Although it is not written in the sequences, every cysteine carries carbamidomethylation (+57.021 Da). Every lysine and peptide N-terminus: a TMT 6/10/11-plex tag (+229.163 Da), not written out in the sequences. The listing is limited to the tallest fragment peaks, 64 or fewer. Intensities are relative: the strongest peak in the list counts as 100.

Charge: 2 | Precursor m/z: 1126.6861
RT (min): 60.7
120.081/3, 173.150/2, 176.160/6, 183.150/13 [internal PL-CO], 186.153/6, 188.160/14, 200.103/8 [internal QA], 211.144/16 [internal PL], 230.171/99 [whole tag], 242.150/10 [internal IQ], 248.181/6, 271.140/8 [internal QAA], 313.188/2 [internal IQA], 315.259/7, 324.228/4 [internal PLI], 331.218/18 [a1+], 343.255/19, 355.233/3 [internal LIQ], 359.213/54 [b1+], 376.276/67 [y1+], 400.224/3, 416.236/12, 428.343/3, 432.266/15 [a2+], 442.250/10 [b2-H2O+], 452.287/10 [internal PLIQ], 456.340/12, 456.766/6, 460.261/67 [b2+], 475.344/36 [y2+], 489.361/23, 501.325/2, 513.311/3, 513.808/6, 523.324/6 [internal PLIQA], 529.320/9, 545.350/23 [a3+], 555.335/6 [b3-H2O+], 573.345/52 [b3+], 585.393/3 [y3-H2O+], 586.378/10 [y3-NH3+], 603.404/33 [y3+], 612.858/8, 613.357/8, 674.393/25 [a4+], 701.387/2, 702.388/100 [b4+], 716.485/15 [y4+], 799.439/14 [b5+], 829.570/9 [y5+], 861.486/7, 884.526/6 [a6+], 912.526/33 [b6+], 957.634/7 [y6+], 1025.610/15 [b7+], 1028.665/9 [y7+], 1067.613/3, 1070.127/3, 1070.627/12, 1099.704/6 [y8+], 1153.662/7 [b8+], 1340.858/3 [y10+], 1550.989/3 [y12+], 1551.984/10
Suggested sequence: ETLEPLIQAAQLLQVK
Estimated probability: 0.99
Other possibilities: n/a
Molecular formula: C97[13C]8H180N22[15N]2O29
Calculated mass: 2251.3557 Da
Explained intensity: 81%
Bonds covered: 15 of 15
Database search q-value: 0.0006
Source protein: Unconventional myosin-Va (Myo5a, Q99104)
Protein's organism: Mus musculus
Observed mass: 2251.358 Da
Order not fixed by the main ion series: none

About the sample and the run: The analysed material came from Mus musculus. Sample conditions: strain: C57BL/6 background; material: tibialis anterior muscle; health: mixed: healthy and Duchenne muscular dystrophy models; multiplexed genotypes: wild type, mdx, mdx52 (3 mice each); fraction: IEF fraction 48. The protein sample was treated with trypsin for digestion. Fragmentation by HCD; spectra measured on Q Exactive.